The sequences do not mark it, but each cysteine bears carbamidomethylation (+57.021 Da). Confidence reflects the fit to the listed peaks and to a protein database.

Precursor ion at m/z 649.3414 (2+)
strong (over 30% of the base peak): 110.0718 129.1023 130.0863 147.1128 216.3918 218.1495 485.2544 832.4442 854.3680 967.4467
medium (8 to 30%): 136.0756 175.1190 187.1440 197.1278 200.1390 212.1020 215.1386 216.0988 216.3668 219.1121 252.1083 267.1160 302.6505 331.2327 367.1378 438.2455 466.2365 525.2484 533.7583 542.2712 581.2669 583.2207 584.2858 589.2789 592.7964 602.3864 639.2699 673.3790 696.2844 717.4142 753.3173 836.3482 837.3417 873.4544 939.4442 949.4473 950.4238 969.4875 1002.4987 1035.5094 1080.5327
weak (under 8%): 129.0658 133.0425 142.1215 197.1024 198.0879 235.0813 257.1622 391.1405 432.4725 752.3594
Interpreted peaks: Imm-H 110.0718, y1-H2O 129.1023, y1-NH3 130.0863, y1 147.1128, a2 187.1440, b2-H2O 197.1278, internal-TN-H2O 198.0879, y2-H2O 200.1390, b2 215.1386, internal-TN 216.0988, y2 218.1495, internal-NH 252.1083, y3 331.2327, internal-NHD 367.1378, a4 438.2455, b4 466.2365, y9++ 485.2544, y10-NH3++ 533.7583, y10++ 542.2712, b5 581.2669, y11-NH3++ 584.2858, y11++ 592.7964, y6 602.3864, b6 696.2844, y7 717.4142, y8 832.4442, b8-H2O 836.3482, b8-NH3 837.3417, b8 854.3680, b9-H2O 949.4473, b9-NH3 950.4238, b9 967.4467, y9 969.4875, b10 1080.5327
Best match: LTNHDDTGLLAK - high, 99%
Molecular formula: C55H92N16O20; Theoretical neutral mass: 1296.6674 Da; Intensity explained: 70%; Bonds covered: 10 of 11; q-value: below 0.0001

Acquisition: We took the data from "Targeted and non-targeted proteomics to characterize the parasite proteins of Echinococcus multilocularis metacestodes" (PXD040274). Species of origin: Echinococcus multilocularis. Recorded for this sample: material: metacestode vesicle tissue; method: nanoLC C18, Q Exactive, data-dependent label-free. Peptides were produced with trypsin as the protease. Tandem mass spectra were obtained by HCD.